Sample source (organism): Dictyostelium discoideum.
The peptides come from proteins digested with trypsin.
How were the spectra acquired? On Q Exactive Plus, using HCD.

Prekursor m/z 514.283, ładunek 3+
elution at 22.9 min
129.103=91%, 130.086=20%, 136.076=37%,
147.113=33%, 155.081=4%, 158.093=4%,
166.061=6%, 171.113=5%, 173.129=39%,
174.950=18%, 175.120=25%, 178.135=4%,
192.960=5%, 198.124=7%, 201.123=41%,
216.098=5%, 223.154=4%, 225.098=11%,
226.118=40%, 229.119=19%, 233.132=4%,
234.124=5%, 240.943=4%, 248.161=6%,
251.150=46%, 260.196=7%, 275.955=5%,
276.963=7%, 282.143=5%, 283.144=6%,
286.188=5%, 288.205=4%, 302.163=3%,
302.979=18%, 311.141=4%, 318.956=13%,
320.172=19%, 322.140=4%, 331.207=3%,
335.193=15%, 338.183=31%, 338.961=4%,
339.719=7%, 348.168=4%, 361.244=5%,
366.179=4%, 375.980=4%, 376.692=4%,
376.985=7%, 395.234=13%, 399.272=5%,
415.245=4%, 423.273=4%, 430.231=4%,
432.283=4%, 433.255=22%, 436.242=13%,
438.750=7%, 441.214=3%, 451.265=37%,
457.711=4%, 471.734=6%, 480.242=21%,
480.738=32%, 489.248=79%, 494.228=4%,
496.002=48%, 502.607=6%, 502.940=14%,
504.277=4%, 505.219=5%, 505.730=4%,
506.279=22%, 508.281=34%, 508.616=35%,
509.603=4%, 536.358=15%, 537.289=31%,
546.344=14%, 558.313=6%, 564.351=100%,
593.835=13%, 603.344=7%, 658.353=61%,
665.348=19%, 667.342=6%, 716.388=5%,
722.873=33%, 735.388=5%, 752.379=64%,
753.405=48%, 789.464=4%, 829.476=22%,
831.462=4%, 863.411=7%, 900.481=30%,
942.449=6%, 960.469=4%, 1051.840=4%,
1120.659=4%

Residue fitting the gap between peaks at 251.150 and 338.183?
The interval measures 87.033 and matches serine (S), residue mass 87.032.

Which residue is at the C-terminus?
K, lysine.

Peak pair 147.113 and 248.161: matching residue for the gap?
The spacing comes out at 101.048. That corresponds to threonine (T), residue mass 101.048.

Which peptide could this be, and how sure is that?
LHSLIPQSQTTSTK, 0.99

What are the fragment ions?
y1	147.113
y2	248.161
y3	335.193
y4	436.242
y5	537.289
y6	665.348
y7	752.379
y7 2+	376.692
y9 2+	489.248
b2	251.150
b3	338.183
b4	451.265
b5	564.351
b6 2+	331.207
b7	789.464
b7 2+	395.234
b8 2+	438.750
y1-H2O	129.103
y1-NH3	130.086
y8-NH3	863.411
y9-NH3	960.469
y9-H2O 2+	480.242
y9-NH3 2+	480.738
b3-H2O	320.172
b4-H2O	433.255
b5-H2O	546.344
a2	223.154
a4	423.273
a5	536.358
prec-H2O 3+	508.281
int(SL-CO)	173.129
int(PQ-CO)	198.124
int(SL)	201.123
int(QS)	216.098
int(HS)	225.098
int(PQ)	226.118
prec-H2O 3+ M+1	508.616

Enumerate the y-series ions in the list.
y1, y2, y3, y4, y5, y6, y7 and y9.